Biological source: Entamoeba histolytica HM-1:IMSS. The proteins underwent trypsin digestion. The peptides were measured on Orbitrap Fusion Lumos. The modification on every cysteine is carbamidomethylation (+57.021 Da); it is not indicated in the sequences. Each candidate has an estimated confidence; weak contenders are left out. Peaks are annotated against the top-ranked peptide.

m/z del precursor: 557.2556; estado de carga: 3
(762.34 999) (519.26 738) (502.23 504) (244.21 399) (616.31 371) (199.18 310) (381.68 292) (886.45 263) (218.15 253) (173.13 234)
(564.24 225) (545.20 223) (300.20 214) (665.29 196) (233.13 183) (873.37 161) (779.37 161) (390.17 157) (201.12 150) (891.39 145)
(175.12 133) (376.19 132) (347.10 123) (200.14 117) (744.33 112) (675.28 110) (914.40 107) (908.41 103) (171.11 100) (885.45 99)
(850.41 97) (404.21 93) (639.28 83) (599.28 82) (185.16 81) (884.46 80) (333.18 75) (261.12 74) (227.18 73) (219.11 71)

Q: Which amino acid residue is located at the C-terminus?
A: Lysine, K.

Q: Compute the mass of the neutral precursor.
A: 1668.745 Da. Working: subtract the proton mass 1.00728 from the m/z, then multiply by 3.

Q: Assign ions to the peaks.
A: y(2) +AK (218.15), y(3) +D (333.18), y(4) +A (404.21), y(5) +C (564.24), y(6) +T (665.29), y(7) +P (762.34), y(7)++ (381.68), y(8) +E (891.39), b(4) (519.26), b(5) +P (616.31), b(6) +Y (779.37), b(7) +E (908.41), y(2)-H2O (200.14), y(2)-NH3 (201.12), y(7)-H2O (744.33), y(8)-H2O (873.37), b(4)-NH3 (502.23), b(5)-NH3 (599.28), PY-CO internal (233.13), PY internal (261.12), CAD internal (347.10), PYE internal (390.17), PTCAD internal (545.20)

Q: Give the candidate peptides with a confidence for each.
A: KFENPYEPTCADAK
Assignment confidence: 0.99

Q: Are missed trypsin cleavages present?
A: 1; cleavage was missed after K1.